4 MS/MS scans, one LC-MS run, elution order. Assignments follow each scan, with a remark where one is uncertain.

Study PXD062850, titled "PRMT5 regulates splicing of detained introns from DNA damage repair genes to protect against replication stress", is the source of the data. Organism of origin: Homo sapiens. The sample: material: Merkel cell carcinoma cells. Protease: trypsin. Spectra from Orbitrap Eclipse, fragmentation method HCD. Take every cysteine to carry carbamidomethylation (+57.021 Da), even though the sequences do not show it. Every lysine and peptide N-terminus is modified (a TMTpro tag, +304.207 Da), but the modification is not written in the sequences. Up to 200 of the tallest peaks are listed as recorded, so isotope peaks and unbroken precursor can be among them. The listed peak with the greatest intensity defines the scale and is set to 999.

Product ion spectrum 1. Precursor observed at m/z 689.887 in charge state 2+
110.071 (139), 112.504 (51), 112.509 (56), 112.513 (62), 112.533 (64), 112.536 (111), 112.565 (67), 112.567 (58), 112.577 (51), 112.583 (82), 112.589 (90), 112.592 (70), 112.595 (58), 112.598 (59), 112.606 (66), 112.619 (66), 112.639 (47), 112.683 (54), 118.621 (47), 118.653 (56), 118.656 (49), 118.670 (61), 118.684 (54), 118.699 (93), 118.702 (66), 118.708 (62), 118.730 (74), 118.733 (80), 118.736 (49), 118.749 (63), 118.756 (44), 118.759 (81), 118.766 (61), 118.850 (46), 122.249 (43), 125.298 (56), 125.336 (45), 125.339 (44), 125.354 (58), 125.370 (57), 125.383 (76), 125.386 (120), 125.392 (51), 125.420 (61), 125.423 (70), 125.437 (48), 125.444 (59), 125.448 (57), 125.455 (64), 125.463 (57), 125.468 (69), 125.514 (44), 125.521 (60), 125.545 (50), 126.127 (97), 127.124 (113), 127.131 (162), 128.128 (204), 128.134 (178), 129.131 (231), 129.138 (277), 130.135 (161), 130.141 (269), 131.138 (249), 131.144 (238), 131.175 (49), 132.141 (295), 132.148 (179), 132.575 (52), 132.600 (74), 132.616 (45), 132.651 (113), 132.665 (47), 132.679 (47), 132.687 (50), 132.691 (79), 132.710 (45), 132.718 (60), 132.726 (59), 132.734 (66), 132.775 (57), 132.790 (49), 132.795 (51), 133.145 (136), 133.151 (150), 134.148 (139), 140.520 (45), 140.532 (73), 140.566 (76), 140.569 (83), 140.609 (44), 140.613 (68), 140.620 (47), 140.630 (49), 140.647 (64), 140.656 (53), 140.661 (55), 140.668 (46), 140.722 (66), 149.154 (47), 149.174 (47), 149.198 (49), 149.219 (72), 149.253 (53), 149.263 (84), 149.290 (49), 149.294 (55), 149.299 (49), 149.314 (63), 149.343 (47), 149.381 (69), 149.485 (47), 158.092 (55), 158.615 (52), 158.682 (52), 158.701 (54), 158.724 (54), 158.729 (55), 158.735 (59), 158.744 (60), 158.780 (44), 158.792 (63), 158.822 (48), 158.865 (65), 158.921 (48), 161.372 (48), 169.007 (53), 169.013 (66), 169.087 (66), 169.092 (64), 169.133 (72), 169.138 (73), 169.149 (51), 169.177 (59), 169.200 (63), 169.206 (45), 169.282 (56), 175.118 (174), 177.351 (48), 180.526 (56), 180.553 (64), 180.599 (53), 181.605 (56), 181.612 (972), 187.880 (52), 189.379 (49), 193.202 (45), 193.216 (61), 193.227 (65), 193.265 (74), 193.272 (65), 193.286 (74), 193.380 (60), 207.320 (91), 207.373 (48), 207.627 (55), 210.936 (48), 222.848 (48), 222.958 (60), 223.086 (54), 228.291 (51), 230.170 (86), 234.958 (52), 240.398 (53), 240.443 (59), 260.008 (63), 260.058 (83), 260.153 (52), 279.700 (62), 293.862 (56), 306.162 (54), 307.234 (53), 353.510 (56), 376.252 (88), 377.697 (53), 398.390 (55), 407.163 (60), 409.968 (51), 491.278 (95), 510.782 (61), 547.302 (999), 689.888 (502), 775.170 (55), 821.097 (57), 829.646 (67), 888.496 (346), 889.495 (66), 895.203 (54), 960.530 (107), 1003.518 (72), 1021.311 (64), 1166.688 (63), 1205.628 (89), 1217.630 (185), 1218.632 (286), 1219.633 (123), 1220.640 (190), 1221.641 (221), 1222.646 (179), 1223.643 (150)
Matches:
* ADILDGALMR (0.98)
Modified residues: only the fixed ones
Elemental formula: C53[13C]7H104N14[15N]2O18S
Calculated monoisotopic mass: 1377.7611 Da
Intensity explained: 32%
Species: Homo sapiens
Matched peaks:
y1 175.118
y2 306.162
y5 547.302
y8 888.496
y9 1003.518
b1 376.252
b2 491.278
b7 960.530
y1-NH3 158.092
precursor^2+ 689.888
reporter ion 126.127
reporter ion 127.124
reporter ion 127.131
reporter ion 128.128
reporter ion 128.134
reporter ion 129.131
reporter ion 129.138
reporter ion 130.135
reporter ion 130.141
reporter ion 131.138
reporter ion 131.144
reporter ion 132.141
reporter ion 132.148
reporter ion 133.145
reporter ion 133.151
reporter ion 134.148
y8 isotope 889.495

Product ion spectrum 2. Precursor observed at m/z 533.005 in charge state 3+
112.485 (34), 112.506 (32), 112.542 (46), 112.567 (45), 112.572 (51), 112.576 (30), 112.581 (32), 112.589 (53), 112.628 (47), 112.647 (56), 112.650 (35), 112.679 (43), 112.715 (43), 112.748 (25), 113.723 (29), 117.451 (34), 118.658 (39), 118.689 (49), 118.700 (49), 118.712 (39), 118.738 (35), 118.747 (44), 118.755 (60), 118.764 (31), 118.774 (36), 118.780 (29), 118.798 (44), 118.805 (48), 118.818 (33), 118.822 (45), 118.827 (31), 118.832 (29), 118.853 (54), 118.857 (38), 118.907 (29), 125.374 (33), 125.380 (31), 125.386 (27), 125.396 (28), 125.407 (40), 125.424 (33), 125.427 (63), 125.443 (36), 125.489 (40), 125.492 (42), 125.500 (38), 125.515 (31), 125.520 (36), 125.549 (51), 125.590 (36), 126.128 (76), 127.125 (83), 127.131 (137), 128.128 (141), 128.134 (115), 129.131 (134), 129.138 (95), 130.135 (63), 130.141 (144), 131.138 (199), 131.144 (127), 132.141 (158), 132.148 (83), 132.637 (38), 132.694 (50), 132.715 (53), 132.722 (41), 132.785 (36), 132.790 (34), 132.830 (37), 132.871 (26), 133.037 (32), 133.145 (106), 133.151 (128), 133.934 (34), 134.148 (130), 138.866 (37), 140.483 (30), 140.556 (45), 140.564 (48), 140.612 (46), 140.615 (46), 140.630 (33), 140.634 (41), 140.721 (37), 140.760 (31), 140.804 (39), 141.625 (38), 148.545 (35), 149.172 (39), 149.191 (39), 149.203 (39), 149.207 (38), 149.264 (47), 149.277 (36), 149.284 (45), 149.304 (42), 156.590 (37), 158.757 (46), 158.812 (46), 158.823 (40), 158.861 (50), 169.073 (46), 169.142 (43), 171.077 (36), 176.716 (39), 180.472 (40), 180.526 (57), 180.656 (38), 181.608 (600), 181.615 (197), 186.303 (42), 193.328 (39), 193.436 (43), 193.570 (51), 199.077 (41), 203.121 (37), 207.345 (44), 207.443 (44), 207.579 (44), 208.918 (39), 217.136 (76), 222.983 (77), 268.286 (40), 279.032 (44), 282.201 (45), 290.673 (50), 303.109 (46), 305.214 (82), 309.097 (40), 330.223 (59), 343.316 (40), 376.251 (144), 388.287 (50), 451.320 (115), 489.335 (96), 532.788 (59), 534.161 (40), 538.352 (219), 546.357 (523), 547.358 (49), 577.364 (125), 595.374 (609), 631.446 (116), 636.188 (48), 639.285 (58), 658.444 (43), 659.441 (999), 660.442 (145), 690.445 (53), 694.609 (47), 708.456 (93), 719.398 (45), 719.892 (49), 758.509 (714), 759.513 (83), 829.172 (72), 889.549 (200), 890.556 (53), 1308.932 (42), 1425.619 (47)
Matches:
* ALGLVMLGSK (0.99)
Modified residues: only the fixed ones
Elemental formula: C60[13C]14H131N13[15N]4O18S
Calculated monoisotopic mass: 1595.9930 Da
Intensity explained: 51%
Species: Homo sapiens
Matched peaks:
y1 451.320
y2 538.352
y3 595.374
y4 708.456
b1 376.251
b2 489.335
b3 546.357
b4 659.441
b5 758.509
b6 889.549
y3-H2O 577.364
y4-H2O 690.445
a4 631.446
whole tag 305.214
reporter ion 126.128
reporter ion 127.125
reporter ion 127.131
reporter ion 128.128
reporter ion 128.134
reporter ion 129.131
reporter ion 129.138
reporter ion 130.135
reporter ion 130.141
reporter ion 131.138
reporter ion 131.144
reporter ion 132.141
reporter ion 132.148
reporter ion 133.145
reporter ion 133.151
reporter ion 134.148
b3 isotope 547.358
b4 isotope 660.442
b5 isotope 759.513
b6 isotope 890.556

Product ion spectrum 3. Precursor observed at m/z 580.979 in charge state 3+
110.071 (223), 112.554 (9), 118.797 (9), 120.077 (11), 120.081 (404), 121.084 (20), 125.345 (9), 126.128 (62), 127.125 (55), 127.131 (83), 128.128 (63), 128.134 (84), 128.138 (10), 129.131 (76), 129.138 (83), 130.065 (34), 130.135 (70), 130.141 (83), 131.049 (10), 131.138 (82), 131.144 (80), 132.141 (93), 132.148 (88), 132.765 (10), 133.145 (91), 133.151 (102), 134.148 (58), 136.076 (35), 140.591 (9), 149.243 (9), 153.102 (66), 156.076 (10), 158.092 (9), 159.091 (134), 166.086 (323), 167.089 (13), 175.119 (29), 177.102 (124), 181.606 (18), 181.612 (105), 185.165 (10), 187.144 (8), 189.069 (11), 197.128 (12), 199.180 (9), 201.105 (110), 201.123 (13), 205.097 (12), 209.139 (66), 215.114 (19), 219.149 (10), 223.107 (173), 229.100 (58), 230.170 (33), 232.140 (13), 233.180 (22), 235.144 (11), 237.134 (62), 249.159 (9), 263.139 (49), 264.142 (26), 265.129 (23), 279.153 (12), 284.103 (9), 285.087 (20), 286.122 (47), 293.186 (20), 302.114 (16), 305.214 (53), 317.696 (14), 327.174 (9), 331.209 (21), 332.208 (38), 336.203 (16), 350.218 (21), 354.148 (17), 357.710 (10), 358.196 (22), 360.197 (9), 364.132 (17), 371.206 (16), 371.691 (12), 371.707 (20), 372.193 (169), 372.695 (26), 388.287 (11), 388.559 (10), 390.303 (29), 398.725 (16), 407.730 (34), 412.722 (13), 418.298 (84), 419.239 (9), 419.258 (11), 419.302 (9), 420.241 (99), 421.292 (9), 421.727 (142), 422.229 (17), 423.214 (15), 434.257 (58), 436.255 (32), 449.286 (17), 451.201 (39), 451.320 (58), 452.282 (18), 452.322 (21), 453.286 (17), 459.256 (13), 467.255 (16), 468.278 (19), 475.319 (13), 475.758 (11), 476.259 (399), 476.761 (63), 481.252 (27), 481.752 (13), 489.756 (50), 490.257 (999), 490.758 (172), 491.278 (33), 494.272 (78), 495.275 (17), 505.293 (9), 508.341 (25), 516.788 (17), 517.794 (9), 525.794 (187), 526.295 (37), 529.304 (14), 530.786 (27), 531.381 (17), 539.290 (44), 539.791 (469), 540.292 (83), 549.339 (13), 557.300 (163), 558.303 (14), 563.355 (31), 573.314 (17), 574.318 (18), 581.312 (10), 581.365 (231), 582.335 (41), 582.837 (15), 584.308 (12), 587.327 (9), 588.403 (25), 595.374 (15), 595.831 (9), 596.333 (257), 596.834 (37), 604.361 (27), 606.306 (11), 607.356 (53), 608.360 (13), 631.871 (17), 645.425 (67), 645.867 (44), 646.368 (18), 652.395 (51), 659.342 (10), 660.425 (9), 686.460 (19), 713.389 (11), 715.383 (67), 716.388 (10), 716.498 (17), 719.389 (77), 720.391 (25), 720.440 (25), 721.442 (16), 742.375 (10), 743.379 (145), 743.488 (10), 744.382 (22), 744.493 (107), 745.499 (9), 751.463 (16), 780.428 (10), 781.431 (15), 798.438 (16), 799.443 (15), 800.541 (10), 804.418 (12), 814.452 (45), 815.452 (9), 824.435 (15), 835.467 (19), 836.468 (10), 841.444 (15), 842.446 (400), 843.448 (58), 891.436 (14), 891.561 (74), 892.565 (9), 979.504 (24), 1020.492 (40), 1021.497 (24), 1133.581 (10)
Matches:
* EGLDWDLIYVGR picked at isotope +1 (0.90)
Modified residues: only the fixed ones
Elemental formula: C74[13C]7H123N17[15N]2O23
Calculated monoisotopic mass: 1738.9215 Da
Intensity explained: 24%
Species: Homo sapiens
Matched peaks:
y1 175.119
y2 232.140
y3 331.209
y4 494.272
y5 607.356
y6 720.440
y7 835.467
b1 434.257
b2 491.278
b3 604.361
b4 719.389
b6 1020.492
b7 1133.581
y1-NH3 158.092
y2-NH3 215.114
y4-H2O 476.259
imm. Y 136.076
imm. W 159.091
whole tag 305.214
reporter ion 126.128
reporter ion 127.125
reporter ion 127.131
reporter ion 128.128
reporter ion 128.134
reporter ion 128.138
reporter ion 129.131
reporter ion 129.138
reporter ion 130.135
reporter ion 130.141
reporter ion 131.138
reporter ion 131.144
reporter ion 132.141
reporter ion 132.148
reporter ion 133.145
reporter ion 133.151
reporter ion 134.148
y4 isotope 495.275
y5 isotope 608.360
b4 isotope 720.391
y6 isotope 721.442
y7 isotope 836.468
b6 isotope 1021.497

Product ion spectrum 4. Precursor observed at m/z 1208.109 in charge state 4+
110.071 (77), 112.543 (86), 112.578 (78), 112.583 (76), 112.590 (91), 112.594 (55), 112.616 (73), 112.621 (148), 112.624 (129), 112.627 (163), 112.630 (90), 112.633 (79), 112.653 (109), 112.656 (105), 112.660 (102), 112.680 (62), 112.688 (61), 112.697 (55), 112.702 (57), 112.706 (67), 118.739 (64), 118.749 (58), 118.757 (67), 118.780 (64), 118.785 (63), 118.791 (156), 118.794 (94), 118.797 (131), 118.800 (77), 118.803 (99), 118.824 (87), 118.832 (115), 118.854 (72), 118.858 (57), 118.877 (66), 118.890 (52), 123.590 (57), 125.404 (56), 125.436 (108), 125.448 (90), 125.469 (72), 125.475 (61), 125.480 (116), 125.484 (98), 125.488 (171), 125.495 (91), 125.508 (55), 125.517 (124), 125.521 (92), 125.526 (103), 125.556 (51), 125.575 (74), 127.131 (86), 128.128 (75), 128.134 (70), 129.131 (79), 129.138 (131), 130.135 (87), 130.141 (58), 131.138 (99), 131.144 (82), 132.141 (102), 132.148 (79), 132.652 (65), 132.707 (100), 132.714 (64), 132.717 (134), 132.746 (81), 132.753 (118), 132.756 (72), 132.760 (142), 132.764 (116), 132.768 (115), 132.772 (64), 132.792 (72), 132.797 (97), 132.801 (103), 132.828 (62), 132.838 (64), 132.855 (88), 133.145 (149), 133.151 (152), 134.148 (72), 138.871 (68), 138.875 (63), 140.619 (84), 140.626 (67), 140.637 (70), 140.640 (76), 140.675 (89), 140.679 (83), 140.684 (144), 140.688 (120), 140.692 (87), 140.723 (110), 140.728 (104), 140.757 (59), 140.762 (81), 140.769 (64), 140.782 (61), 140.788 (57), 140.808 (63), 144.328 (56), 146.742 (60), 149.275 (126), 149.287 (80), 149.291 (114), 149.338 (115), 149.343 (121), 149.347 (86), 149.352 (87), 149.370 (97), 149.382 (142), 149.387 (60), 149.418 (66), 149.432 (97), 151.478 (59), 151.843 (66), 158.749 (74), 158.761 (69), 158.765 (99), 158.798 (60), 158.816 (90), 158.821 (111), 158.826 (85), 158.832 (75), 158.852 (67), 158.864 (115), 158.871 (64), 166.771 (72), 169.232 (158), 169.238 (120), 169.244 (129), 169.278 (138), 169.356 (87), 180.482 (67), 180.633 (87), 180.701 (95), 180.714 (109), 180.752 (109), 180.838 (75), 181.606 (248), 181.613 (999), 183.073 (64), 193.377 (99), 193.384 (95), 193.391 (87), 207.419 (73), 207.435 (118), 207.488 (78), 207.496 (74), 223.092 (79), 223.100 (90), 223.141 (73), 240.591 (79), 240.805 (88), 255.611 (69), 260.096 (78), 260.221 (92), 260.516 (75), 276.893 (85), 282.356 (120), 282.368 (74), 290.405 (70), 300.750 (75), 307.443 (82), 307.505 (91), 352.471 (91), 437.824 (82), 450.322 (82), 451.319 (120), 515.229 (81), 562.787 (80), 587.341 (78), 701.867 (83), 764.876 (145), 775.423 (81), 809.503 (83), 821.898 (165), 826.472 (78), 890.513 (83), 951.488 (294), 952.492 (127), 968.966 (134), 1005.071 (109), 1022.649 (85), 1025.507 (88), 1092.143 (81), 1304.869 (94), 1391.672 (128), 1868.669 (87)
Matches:
* LITEENEEEHNFFLAPGTCVVDTGITNSQTLIPDCQK picked at isotope +1 (0.55)
Matched peaks:
y1 451.319
y5 951.488
b5 890.513
b9 1391.672
b10^2+ 764.876
b11^2+ 821.898
b13^2+ 968.966
b14^2+ 1025.507
imm. H 110.071
reporter ion 127.131
reporter ion 128.128
reporter ion 128.134
reporter ion 129.131
reporter ion 129.138
reporter ion 130.135
reporter ion 130.141
reporter ion 131.138
reporter ion 131.144
reporter ion 132.141
reporter ion 132.148
reporter ion 133.145
reporter ion 133.151
reporter ion 134.148
y5 isotope 952.492